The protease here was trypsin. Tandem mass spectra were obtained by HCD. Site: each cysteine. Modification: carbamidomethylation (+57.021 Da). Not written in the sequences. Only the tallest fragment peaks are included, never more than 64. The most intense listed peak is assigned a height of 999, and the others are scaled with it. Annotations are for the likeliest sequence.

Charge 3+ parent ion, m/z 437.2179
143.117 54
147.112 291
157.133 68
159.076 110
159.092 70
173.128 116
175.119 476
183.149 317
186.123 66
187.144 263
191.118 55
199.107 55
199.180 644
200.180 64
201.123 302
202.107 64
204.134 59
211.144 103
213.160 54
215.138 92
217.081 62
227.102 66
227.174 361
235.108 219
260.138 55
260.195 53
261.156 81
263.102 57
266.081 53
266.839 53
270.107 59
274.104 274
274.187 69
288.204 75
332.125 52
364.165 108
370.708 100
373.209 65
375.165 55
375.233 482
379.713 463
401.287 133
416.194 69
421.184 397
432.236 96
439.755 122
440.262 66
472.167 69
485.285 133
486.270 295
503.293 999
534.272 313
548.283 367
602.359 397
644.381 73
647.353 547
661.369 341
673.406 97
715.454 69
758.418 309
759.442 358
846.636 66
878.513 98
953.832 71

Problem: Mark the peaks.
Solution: 159.08 [b2], 175.12 [y1], 274.10 [b3], 274.19 [y2], 375.23 [y3], 485.29 [y4-H2O], 486.27 [y4-NH3], 503.29 [y4], 602.36 [y5], 673.41 [y6]

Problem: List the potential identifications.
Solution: SADFSEAVQTVR
Match confidence: confident, 99%

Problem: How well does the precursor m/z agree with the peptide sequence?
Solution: The m/z should be 437.2176 in theory, so the error is +0.7 ppm.

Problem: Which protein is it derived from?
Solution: Major outer membrane protein (Bd0427, Q6MQN4, Bdellovibrio bacteriovorus), residues 90 to 101.

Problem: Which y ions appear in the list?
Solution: y1, y2, y3, y4, y5 and y6.